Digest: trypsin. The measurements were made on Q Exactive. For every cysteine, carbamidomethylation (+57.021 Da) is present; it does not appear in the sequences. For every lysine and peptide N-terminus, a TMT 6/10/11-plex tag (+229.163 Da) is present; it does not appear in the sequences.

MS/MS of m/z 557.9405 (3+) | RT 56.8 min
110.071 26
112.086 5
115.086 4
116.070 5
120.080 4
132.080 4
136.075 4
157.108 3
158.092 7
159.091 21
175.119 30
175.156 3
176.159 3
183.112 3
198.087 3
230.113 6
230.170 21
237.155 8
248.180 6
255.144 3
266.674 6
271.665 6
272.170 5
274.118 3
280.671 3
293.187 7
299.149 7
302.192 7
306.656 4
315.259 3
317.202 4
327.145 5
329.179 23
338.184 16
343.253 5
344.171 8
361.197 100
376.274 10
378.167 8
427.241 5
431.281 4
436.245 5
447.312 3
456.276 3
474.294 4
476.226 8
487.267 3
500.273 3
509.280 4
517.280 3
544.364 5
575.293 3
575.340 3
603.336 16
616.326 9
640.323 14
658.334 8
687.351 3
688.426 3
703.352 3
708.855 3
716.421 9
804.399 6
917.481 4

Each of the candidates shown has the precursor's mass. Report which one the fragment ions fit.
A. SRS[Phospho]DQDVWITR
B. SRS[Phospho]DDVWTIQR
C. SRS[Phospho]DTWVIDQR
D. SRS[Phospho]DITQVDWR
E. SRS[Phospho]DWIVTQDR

Choose D, SRS[Phospho]DITQVDWR.

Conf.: 99%
Fragment assignments: y(1) 175.119, y(2) 361.197, y(3) 476.226, y(4) 575.293, y(5) 703.352, y(6) 804.399, y(7) 917.481, b(1) 317.202, b(2)++ 237.155, b(4)++ 378.167, y(1)-H2O 157.108, y(1)-NH3 158.092, y(2)-NH3 344.171, b(2)-NH3 456.276, b(3)-H3PO4++ 271.665, b(4)-H3PO4++ 329.179, b(6)-H3PO4++ 436.245, b(7)-H3PO4++ 500.273, internal-TQ 230.113, imm(R-NH3) 112.086, imm(W) 159.091, cleaved tag 230.170